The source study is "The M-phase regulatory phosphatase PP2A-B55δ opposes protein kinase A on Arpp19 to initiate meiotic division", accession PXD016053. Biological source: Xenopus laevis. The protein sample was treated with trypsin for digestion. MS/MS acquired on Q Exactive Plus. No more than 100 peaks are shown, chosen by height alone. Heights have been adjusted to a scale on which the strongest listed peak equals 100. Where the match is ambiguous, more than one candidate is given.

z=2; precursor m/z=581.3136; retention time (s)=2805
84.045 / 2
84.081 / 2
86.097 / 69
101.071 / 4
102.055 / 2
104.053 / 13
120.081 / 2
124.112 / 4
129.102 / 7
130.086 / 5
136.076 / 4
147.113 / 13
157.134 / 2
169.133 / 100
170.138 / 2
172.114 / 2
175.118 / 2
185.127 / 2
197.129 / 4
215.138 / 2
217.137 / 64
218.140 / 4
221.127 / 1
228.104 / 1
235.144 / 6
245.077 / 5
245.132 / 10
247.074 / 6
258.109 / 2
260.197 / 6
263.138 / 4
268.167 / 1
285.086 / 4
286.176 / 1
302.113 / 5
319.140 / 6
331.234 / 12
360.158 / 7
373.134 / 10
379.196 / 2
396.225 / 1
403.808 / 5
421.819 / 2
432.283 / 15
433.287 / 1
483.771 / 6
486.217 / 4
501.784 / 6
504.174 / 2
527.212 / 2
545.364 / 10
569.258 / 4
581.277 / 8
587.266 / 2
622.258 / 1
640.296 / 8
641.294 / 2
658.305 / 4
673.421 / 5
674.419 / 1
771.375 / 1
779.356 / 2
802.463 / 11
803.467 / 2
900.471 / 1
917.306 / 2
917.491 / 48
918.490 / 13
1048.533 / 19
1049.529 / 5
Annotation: 147.113 (y(1) +K) | 260.197 (y(2) +L) | 331.234 (y(3) +A) | 432.283 (y(4) +T) | 545.364 (y(5) +L) | 673.421 (y(6) +Q) | 802.463 (y(7) +E) | 917.491 (y(8) +D) | 1048.533 (y(9) +M) | 245.132 (b(2) +LM) | 360.158 (b(3) +D) | 129.102 (y(1)-18) | 130.086 (y(1)-17) | 900.471 (y(8)-17) | 217.137 (a(2)) | 157.134 (AL-28 internal) | 185.127 (AL internal) | 197.129 (LT-18 internal) | 215.138 (LT internal) | 245.077 (DE internal) | 247.074 (MD internal) | 258.109 (EQ internal) | 268.167 (LTA-18 internal) | 286.176 (LTA internal) | 373.134 (DEQ internal) | 486.217 (DEQL internal) | 504.174 (MDEQ internal) | 84.045 (imm(E-18)) | 84.081 (imm(K-17)) | 86.097 (imm(L/I)) | 101.071 (imm(Q)) | 102.055 (imm(E)) | 104.053 (imm(M)) | 218.140 (a(2) 13C) | 433.287 (y(4) 13C) | 674.419 (y(6) 13C) | 803.467 (y(7) 13C) | 918.490 (y(8) 13C) | 1049.529 (y(9) 13C)
Top candidate: LMDEQLTALK (99%)
PTMs: none | Formula: C50H88N12O17S | Monoisotopic mass: 1160.6111 Da | Precursor error: +1.3 ppm | Matched intensity: 66% | Backbone bonds with an ion: 9 of 9 | Observed mass: 1160.613 Da